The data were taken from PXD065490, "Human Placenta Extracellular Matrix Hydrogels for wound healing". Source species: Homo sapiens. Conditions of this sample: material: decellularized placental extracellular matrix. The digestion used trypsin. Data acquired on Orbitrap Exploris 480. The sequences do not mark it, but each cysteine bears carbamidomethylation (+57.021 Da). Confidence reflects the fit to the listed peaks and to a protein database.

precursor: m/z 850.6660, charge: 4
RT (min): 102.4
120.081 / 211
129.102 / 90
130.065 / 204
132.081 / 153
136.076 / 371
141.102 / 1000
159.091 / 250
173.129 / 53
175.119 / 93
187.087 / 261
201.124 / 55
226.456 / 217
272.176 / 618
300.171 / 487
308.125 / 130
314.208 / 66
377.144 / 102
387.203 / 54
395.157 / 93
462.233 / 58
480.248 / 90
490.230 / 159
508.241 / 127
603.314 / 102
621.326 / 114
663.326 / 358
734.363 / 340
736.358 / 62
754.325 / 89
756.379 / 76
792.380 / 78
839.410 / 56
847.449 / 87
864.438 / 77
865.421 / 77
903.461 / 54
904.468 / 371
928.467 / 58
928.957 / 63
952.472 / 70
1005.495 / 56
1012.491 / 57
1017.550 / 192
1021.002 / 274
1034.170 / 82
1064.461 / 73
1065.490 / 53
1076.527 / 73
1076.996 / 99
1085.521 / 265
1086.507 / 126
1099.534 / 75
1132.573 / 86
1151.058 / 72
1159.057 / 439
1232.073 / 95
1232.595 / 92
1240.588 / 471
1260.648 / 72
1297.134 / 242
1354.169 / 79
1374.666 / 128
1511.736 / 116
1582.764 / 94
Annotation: no ion series assigned
Top candidate: no reliable match
Precursor neutral mass: 3398.635 Da